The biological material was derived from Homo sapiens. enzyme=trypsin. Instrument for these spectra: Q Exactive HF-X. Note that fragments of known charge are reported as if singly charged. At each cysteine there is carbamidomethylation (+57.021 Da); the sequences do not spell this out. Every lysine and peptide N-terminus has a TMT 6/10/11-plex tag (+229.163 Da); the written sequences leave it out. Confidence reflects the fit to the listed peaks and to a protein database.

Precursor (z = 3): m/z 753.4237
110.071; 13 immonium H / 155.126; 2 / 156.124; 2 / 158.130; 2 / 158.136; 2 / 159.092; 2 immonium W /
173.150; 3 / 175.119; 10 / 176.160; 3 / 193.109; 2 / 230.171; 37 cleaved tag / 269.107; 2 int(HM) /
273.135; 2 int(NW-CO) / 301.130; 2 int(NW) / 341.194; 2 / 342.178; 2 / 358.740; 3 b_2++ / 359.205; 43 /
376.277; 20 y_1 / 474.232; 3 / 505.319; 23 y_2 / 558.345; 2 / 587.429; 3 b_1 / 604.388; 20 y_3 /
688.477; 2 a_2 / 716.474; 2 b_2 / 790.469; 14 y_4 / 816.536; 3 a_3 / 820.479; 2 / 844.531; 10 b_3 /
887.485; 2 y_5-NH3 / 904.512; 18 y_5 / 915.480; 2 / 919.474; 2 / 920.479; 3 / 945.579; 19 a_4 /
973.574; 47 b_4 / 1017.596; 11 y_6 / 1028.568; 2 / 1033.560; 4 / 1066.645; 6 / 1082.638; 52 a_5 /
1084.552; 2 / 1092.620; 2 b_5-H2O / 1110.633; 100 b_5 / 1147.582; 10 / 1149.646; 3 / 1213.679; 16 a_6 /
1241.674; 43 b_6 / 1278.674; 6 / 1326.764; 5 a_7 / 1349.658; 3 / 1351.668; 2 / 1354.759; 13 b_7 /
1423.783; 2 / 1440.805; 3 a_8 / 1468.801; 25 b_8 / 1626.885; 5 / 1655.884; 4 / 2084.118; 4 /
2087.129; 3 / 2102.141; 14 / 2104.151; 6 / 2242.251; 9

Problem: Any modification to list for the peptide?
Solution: The answer is no.

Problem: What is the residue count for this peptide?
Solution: Length: 12 residues.

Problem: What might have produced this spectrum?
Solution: KEQEHMINWVEK 99%

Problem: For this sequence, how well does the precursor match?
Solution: The m/z calculates to 753.4239, so the error is -0.2 ppm.